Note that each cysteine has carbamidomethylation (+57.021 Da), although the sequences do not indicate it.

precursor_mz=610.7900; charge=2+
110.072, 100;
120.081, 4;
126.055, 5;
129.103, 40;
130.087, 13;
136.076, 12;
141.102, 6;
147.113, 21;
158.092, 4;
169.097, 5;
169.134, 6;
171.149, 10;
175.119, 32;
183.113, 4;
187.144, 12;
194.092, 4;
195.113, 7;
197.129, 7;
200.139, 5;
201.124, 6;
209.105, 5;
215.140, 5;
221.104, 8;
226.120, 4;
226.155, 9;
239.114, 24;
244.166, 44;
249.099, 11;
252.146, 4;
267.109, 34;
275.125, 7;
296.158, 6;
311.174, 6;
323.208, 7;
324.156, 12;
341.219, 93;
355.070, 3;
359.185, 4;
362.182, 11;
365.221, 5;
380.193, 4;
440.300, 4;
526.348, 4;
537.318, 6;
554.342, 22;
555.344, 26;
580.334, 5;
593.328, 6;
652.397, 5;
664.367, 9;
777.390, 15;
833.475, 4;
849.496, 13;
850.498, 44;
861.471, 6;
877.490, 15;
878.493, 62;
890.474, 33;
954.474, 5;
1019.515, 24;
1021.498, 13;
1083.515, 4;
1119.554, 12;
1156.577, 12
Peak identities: 175.119 -> y1 +R, 954.474 -> y7, 1083.515 -> y8 +E, 267.109 -> b2 +HE, 380.193 -> b3 +I, 158.092 -> y1-NH3, 777.390 -> y6-CH4SO, 890.474 -> y7-CH4SO, 1019.515 -> y8-CH4SO, 249.099 -> b2-H2O, 362.182 -> b3-H2O, 239.114 -> a2, 110.072 -> immonium H, 136.076 -> immonium Y
Leading candidate: HEINM[+15.9949]IYER
Chance of being right: 99%
Elemental formula: C52H81N15O17S
Calculated monoisotopic mass: 1219.5656 Da
Error: -0.1 ppm
Matched intensity: 33%

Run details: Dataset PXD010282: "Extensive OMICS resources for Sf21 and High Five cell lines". Species listed for the study: Spodoptera frugiperda and Trichoplusia ni. Sample details: strain: Sf21; material: cells; extract: tryptic peptides, high pH reversed-phase prefractionated; method: MaxQuant Andromeda peak list, HCD FTMS. enzyme=trypsin. Peaks come from MaxQuant's processed lists, in which most multiply charged fragments are given as 1+.